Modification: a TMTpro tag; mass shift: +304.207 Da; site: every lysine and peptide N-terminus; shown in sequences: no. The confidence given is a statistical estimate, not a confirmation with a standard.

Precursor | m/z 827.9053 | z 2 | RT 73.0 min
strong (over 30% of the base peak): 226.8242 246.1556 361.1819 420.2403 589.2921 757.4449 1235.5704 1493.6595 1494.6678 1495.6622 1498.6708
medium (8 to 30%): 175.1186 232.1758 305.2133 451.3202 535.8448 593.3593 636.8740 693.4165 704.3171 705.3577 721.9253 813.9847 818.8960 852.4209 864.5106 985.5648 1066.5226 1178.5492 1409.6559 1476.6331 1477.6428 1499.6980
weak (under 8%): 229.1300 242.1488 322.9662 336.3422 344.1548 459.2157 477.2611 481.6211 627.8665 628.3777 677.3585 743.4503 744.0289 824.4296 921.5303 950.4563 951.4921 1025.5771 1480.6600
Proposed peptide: DGPMFVDLDDAR
Conf.: 0.99
Calculated monoisotopic mass: 1653.7993 Da
Precursor error: -2.0 ppm
Observed mass: 1653.796 Da
Stretches of unproven order: P3-M4, L8-D9
Labelled peaks: 175.1186 y1, 246.1556 y2, 361.1819 y3, 589.2921 y5, 704.3171 y6, 950.4563 y8, 1178.5492 y10, 1235.5704 y11, 420.2403 b1, 477.2611 b2, 705.3577 b4, 852.4209 b5, 951.4921 b6, 1066.5226 b7, 1409.6559 b10, 229.1300 y2-NH3, 344.1548 y3-NH3, 677.3585 a4, 824.4296 a5, 818.8960 parent-H2O²⁺, 305.2133 tag ion

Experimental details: Digestion protease: trypsin. The data come from Orbitrap Fusion Lumos.